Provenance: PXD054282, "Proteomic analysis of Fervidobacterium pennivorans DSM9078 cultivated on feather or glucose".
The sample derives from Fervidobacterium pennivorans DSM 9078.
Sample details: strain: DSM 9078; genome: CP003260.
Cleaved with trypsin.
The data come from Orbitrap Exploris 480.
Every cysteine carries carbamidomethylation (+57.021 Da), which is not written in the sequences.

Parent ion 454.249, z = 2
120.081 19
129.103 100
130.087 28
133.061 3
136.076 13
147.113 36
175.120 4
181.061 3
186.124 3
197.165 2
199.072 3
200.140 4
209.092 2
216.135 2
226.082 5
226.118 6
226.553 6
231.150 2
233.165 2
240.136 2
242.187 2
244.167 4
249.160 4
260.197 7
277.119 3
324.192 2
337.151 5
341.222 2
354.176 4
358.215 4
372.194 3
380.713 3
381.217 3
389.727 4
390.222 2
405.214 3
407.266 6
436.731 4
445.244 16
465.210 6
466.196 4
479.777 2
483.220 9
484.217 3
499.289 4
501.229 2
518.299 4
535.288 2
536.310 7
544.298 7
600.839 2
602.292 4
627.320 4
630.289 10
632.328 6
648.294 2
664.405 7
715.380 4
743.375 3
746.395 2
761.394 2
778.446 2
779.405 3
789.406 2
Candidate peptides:
  ENKEFLK: 99%
Modifications: none | Chemical formula: C41H66N10O13 | Monoisotopic mass: 906.4811 Da | Intensity explained: 66% | Cleavages seen: 6 of 6 | Observed mass: 906.483 Da | Order taken from the database: none
Matched peaks: 120.081 Imm-F, 129.103 y1-H2O, 130.087 y1-NH3, 147.113 y1, 226.082 b2-H2O, 242.187 y2-H2O, 260.197 y2, 277.119 internal EF, 324.192 y5-NH3++, 354.176 b3-H2O, 381.217 y6-NH3++, 389.727 y6++, 405.214 internal KEF, 407.266 y3, 445.244 precursor-H2O++, 483.220 b4-H2O, 501.229 b4, 518.299 y4-H2O, 536.310 y4, 630.289 b5-H2O, 648.294 b5, 664.405 y5, 743.375 b6-H2O, 778.446 y6